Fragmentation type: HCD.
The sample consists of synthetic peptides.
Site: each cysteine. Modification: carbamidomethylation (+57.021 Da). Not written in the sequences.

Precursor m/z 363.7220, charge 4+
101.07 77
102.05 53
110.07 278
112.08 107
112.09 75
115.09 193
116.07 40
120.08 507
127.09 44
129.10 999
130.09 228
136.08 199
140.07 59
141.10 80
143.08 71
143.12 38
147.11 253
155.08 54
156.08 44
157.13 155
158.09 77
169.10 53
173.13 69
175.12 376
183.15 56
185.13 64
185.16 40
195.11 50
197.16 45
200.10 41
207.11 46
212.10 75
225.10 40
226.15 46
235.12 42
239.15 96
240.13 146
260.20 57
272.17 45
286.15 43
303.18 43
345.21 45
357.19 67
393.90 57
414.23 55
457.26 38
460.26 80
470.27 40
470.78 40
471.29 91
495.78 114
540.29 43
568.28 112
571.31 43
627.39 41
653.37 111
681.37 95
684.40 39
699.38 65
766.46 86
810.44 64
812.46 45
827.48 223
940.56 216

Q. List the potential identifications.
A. LAAQKLAERPNIK (very strong)

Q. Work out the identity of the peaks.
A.
- y1, 147.11
- y2, 260.20
- y4, 471.29
- y5, 627.39
- y7, 827.48
- y7²⁺, 414.23
- y8, 940.56
- y8²⁺, 470.78
- b2, 185.13
- y1-H2O, 129.10
- y1-NH3, 130.09
- y7-NH3, 810.44
- a2, 157.13
- int AER, 357.19
- int LAER, 470.27
- immonium Q, 101.07
- immonium E, 102.05
- immonium R-NH3, 112.09

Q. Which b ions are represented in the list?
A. b2.

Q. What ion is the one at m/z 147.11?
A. Assignment for m/z 147.11: y1, i.e. the last residue (K), charge 1+.

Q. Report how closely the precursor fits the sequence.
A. The calculated m/z comes out at 363.7228, for an error of -2.1 ppm.

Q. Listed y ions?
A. y1, y2, y4, y5, y7 and y8.